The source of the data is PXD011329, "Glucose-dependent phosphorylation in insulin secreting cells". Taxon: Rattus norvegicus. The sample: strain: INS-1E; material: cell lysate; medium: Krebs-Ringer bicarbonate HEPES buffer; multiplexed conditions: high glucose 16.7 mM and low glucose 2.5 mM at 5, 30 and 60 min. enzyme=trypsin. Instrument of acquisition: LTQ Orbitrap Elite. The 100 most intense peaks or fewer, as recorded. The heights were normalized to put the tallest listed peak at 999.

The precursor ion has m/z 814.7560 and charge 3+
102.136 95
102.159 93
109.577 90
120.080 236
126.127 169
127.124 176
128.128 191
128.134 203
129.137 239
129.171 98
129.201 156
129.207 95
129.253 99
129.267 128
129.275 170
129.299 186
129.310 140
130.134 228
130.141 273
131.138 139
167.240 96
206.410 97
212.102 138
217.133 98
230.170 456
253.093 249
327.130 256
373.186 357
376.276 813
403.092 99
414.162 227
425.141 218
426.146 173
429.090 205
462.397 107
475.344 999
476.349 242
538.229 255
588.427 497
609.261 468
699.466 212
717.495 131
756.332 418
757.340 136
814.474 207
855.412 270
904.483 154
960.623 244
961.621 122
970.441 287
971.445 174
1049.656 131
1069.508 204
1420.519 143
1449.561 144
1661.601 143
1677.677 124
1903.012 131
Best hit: DHGDLAFVDVPNDSPFQIVK[+229.1629] 0.99
Calculated monoisotopic mass: 2441.2430 Da; Explained intensity: 72%; Measured neutral mass: 2441.246 Da
Interpreted peaks: 376.276 (y1 +K[+229.1629]); 475.344 (y2 +V); 588.427 (y3 +I); 960.623 (y6 +PFQ); 253.093 (b2 +DH); 425.141 (b4 +GD); 538.229 (b5 +L); 609.261 (b6 +A); 756.332 (b7 +F); 855.412 (b8 +V); 970.441 (b9 +D); 1069.508 (b10 +V); 699.466 (y4-NH3); 212.102 (PN internal); 327.130 (PND internal); 373.186 (PFQ internal); 414.162 (PNDS internal); 120.080 (imm F); 230.170 (cleaved tag); 126.127 (reporter ion); 127.124 (reporter ion); 128.128 (reporter ion); 128.134 (reporter ion); 129.137 (reporter ion); 130.134 (reporter ion); 130.141 (reporter ion); 131.138 (reporter ion); 476.349 (y2 M+1); 757.340 (b7 M+1); 961.621 (y6 M+1); 971.445 (b9 M+1)